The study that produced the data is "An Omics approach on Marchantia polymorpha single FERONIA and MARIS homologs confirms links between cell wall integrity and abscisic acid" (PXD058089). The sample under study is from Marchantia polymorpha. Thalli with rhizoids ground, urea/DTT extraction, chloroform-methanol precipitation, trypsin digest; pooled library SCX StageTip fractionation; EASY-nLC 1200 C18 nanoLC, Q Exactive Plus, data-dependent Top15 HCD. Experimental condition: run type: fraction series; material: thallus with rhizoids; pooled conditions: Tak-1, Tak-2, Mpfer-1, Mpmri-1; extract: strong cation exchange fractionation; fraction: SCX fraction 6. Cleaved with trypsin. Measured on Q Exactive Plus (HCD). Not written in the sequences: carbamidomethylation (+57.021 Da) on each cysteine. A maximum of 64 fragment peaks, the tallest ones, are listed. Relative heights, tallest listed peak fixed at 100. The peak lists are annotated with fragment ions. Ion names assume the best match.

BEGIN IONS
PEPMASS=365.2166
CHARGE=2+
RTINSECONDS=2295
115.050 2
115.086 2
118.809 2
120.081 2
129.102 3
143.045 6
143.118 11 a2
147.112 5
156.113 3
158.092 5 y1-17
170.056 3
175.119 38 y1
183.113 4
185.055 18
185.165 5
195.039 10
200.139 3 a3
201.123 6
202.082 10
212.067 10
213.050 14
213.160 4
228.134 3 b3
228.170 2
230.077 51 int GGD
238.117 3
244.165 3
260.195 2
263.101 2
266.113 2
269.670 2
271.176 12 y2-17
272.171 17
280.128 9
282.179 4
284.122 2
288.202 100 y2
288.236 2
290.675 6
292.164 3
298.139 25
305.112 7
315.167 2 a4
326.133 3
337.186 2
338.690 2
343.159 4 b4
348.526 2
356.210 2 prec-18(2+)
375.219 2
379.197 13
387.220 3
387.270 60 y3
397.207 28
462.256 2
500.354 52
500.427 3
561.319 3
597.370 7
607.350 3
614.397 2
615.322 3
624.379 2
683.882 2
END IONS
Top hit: LGGDVLR
Confidence: fair